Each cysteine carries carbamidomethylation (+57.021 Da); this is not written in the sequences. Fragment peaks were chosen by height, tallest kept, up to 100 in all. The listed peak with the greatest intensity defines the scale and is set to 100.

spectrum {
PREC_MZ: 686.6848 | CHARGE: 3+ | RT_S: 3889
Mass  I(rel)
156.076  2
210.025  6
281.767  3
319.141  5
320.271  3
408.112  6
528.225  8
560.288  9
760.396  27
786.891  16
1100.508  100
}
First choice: VPDLSDLSSADVVSLLQYH (0.90)
Modifications: none; Formula: C91H144N22O32; Calculated mass: 2057.0317 Da; Mass error: +0.4 ppm; Explained intensity: 82%; Order not fixed by the main ion series: V1-D11, S14-L15, L16-Q17
Matched peaks: y1+ (156.076) | y2+ (319.141) | int. PDLSD (528.225) | y4+ (560.288) | y6+ (760.396) | b11+ (1100.508)

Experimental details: Digest: trypsin. The peptides were measured on Q Exactive.